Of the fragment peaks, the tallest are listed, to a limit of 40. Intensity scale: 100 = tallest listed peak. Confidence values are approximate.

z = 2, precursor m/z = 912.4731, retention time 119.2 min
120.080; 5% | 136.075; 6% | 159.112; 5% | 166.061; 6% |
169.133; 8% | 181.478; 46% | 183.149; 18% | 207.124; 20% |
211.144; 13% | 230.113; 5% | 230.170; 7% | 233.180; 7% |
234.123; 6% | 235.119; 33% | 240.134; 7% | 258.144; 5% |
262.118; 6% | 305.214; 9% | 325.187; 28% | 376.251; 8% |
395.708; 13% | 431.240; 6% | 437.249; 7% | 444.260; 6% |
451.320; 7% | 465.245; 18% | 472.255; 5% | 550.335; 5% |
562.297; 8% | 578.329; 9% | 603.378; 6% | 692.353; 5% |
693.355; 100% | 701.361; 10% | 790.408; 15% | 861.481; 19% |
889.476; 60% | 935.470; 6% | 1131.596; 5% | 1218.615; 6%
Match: [+304.2071]-C[+57.0215]LDPVPHPINFGGP [secure]
Formula: C77[13C]7H127N19[15N]2O22S
Calculated monoisotopic mass: 1822.9361 Da
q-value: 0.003
Cleavage: one end was not made by the enzyme
Stretches of unproven order: P6-H7, P8-F11, G12-P14
Assigned peaks: F immonium (120.080) | int(PI-CO) (183.149) | int(PH-CO) (207.124) | int(PI) (211.144) | y3 (230.113) | int(NF-CO) (234.123) | int(PH) (235.119) | int(NF) (262.118) | whole tag (305.214) | int(PIN) (325.187) | int(PVPH) (431.240) | a1 (437.249) | b1 (465.245) | int(PINF) (472.255) | a2 (550.335) | b7++ (562.297) | b2 (578.329) | b3 (693.355) | y7 (701.361) | b4 (790.408) | a5 (861.481) | b5 (889.476) | y9 (935.470) | y11 (1131.596)

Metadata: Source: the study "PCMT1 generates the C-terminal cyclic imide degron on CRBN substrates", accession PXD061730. The study's record names Homo sapiens and Mus musculus. Experimental condition: run type: fraction series; material: hippocampus; tmt channels: wild type and Crbn knockout mice (4 each); fraction: 7. The digest was prepared with trypsin. The peptide ions were fragmented by HCD; the mass spectrometer was Orbitrap Eclipse.